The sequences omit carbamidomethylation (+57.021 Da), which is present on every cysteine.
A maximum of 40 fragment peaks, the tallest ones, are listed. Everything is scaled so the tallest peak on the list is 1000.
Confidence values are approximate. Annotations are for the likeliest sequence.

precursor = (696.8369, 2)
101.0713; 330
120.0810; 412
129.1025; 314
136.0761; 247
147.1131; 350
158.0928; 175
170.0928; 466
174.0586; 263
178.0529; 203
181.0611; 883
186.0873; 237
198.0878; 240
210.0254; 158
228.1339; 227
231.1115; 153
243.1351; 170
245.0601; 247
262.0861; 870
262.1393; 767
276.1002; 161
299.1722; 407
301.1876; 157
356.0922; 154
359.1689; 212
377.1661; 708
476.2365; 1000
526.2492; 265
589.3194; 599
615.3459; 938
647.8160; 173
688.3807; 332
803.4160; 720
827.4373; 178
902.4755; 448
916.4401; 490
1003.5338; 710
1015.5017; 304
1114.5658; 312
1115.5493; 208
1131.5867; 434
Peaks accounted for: 147.1131 [y1+]; 262.1393 [y2+]; 377.1661 [y3+]; 476.2365 [y4+]; 589.3194 [y5+]; 688.3807 [y6+]; 803.4160 [y7+]; 902.4755 [y8+]; 1003.5338 [y9+]; 1131.5867 [y10+]; 262.0861 [b2+]; 129.1025 [y1-H2O+]; 1114.5658 [y10-NH3+]; 198.0878 [b2-CH4SO+]; 245.0601 [b2-NH3+]; 276.1002 [int. M[+15.9949]Q]; 101.0713 [imm. Q]
Likeliest peptide: NM[+15.9949]QTVDVIVDDK
Confidence in the match: 0.99
Molecular formula: C57H97N15O23S; Calculated mass: 1391.6602 Da; Explained intensity: 55%; Cleavages seen: 10 of 11; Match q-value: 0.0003

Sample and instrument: The digest was prepared with trypsin. Measured on Q Exactive (HCD).